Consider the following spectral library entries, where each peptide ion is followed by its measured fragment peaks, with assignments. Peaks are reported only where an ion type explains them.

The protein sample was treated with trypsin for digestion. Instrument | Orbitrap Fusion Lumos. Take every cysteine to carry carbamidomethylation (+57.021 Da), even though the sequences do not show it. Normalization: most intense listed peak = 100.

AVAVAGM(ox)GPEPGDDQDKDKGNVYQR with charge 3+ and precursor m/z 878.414
171.112	22	b2
175.119	4	y1
227.102	5	int(PE)
242.149	31	b3
244.092	2	int(DQ)
270.109	3	int(PGD)
284.124	5	int(GPE)
313.224	3	a4
341.216	5	b4
385.135	7	int(PGDD)
466.238	8	y3
554.304	4	y9^2+
628.222	6	int(PGDDQD)
679.351	5	y5
736.372	17	y6
847.427	5	y7-NH3
858.891	4	y15-H2O^2+
859.399	14	y15-NH3^2+
864.463	37	y7
979.489	19	y8
1009.470	7	y18^2+
1107.590	16	y9
1222.622	6	y10
1350.654	5	y11
1465.688	8	y12
1734.796	100	y15
Probability: 0.99

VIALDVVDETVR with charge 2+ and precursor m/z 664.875
157.133	7	int(IA-CO)
173.128	3	int(TV-CO)
175.119	11	y1
183.112	2	int(TV-H2O)
185.128	8	int(IA)
185.165	39	a2
199.145	3	int(VV)
201.124	4	int(TV)
213.160	28	b2
284.197	18	b3
300.155	7	int(ALD)
375.235	4	y3
399.223	4	int(ALDV)
504.278	20	y4
619.303	14	y5
718.373	24	y6
817.440	35	y7
915.442	4	y8-NH3
932.466	62	y8
1045.549	35	y9
1098.572	2	y10-H2O
1116.590	100	y10
1229.665	3	y11
Probability: 0.99

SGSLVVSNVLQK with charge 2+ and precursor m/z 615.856
129.102	18	y1-H2O
130.086	9	y1-NH3
147.112	20	y1
173.128	13	int(SL-CO)
183.113	19	int(SL-H2O)
185.165	7	int(LV-CO)
201.123	19	int(SL)
213.159	8	int(LV)
214.082	18	b3-H2O
232.093	28	b3
242.150	8	int(LQ)
257.160	7	y2-H2O
258.144	17	y2-NH3
275.171	14	y2
301.150	17	int(VSN)
317.182	12	a4
327.166	24	b4-H2O
345.177	23	b4
388.255	19	y3
400.221	9	int(VVSN)
414.235	7	int(SNVL)
416.251	7	a5
426.230	7	b5-H2O
444.244	9	b5
487.323	8	y4
601.366	8	y5
688.395	42	y6
787.467	100	y7
886.532	61	y8
Probability: 0.99

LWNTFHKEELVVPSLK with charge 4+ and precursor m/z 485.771
167.081	5	int(PS-H2O)
173.128	27	int(SL-CO)
183.113	4	int(SL-H2O)
185.092	10	int(PS)
201.123	15	int(SL)
222.644	15	y4^2+
260.196	17	y2
272.175	27	y5^2+
280.166	10	int(PSL-H2O)
298.175	6	int(PSL)
300.170	23	b2
329.221	4	y3-H2O
347.229	19	y3
426.270	9	y4-H2O
444.281	100	y4
543.350	20	y5
649.829	7	b10^2+
1157.580	13	a9
1168.542	11	b9-NH3
1185.567	32	b9
Probability: 0.99